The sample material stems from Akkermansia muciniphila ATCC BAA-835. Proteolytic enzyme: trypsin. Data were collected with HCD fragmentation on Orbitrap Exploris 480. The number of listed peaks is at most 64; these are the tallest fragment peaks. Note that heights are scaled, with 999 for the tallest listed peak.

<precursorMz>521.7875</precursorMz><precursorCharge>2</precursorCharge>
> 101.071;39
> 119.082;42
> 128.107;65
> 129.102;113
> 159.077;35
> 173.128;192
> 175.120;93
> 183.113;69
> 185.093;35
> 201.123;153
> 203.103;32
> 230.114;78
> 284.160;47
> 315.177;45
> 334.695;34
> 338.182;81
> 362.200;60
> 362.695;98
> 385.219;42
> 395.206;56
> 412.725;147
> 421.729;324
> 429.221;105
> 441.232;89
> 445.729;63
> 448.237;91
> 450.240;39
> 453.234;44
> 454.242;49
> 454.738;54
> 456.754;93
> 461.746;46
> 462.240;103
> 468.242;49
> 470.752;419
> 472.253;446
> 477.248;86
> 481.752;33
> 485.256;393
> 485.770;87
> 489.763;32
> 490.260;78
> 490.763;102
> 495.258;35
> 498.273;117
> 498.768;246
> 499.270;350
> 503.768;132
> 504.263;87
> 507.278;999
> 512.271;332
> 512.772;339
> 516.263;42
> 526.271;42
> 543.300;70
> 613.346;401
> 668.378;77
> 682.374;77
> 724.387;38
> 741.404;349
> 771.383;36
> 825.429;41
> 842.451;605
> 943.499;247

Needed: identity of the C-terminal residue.
The residue is arginine (R).

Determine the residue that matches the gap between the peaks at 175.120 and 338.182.
The residue matching the gap of 163.062 is tyrosine (Y), residue mass 163.063.

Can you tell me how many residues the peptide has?
A total of 8 residues.

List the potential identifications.
VTTQKFYR
Certainty: very high

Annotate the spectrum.
101.071 Q immonium; 173.128 a2; 175.120 y1; 183.113 b2-H2O; 185.093 internal TT-H2O; 201.123 b2; 203.103 internal TT; 230.114 internal TQ; 284.160 b3-H2O; 338.182 y2; 362.695 y5-NH3++; 412.725 y6-H2O++; 421.729 y6++; 472.253 y7++; 485.256 y3; 613.346 y4; 741.404 y5; 825.429 y6-NH3; 842.451 y6; 943.499 y7